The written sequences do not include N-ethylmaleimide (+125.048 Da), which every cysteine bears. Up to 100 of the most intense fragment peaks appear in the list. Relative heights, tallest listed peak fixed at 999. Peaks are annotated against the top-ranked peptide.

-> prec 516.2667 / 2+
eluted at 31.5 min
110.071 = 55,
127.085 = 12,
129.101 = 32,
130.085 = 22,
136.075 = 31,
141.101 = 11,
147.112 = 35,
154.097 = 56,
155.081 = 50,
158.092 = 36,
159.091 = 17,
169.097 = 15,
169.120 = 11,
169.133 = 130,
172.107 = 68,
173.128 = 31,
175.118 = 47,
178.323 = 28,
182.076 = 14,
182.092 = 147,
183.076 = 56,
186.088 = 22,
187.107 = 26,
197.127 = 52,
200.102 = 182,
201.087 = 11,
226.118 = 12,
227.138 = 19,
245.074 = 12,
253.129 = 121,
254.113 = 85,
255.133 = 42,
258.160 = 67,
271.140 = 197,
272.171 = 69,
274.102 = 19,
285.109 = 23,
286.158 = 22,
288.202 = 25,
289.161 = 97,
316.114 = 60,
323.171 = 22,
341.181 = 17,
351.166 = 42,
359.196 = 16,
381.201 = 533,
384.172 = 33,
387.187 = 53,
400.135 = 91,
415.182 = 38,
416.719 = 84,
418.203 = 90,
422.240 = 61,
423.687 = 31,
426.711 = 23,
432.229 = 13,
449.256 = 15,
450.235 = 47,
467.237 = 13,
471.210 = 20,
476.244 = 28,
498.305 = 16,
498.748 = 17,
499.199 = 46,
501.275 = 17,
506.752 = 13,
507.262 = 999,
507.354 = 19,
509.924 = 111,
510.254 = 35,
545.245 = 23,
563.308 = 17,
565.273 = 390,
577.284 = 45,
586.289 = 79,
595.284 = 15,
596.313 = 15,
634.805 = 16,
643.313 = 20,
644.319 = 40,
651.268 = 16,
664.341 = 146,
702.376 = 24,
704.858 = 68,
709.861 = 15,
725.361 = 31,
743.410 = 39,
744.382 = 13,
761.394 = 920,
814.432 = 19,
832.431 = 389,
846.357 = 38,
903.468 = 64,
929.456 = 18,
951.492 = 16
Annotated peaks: parent-H2O++ (507.262) | y6 (761.394) | y6++ (381.201) | y4 (565.273) | y7 (832.431) | b3 (271.140) | b2 (200.102) | b2-H2O (182.092) | y5 (664.341) | int. PV-CO (169.133) | b3-H2O (253.129) | y2 (289.161) | y3 (418.203) | b3-NH3 (254.113) | y7++ (416.719) | a2 (172.107) | y8 (903.468) | b2-NH3 (183.076) | int. PV (197.127) | y1 (175.118) | b5-NH3 (450.235) | b4-NH3 (351.166) | y1-NH3 (158.092) | b7-H2O (725.361) | int. AP (169.097) | b6-H2O (596.313) | int. AP-CO (141.101)
Likeliest peptide: QAAPVFENR
Match confidence: 99%
Close rivals: none close
Mods: none | Precursor mass error: -0.7 ppm | Residues the ladder does not order: none

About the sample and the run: Species in the dataset: Yarrowia lipolytica and Rhodotorula toruloides. The sample: strain: IFO0880; material: cells; method: label-free data-dependent acquisition, Orbitrap Fusion Lumos. The proteins were cleaved with trypsin. Fragmentation method: HCD.